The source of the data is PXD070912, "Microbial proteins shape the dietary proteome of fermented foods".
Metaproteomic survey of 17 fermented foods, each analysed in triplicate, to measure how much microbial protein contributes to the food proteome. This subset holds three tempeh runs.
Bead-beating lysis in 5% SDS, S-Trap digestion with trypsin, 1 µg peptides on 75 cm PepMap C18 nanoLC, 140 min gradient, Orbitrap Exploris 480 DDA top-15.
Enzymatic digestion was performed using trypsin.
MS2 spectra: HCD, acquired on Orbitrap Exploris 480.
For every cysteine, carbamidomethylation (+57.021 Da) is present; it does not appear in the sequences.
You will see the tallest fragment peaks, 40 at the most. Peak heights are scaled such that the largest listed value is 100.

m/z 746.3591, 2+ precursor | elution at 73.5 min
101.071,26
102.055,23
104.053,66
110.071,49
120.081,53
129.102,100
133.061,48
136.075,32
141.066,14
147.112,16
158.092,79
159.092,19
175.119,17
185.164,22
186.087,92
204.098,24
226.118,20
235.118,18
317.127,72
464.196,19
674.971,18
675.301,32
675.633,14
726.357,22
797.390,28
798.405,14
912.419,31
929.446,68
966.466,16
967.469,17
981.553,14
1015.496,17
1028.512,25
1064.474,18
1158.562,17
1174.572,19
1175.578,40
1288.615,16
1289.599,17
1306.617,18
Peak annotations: 133.061 y1; 204.098 y2; 929.446 y8; 1028.512 y9; 1175.578 y10; 1306.617 y11; 186.087 b2; 317.127 b3; 464.196 b4; 1174.572 b10; 1288.615 b11; 912.419 y8-17; 1158.562 y10-17; 1289.599 y11-17; 158.092 a2; 235.118 internal-PH; 726.357 internal-PHYTLN; 104.053 imm. M; 110.071 imm. H; 120.081 imm. F; 136.075 imm. Y
Best match: NAMFVPHYTLNAN
Certainty: confident, 99%
Other candidates: none
Chemical formula: C67H98N18O19S | Calculated monoisotopic mass: 1490.6976 Da | Share of listed intensity explained: 65% | Termini: one end was not made by the enzyme | Residues the ladder does not order: N1-A2, P6-L10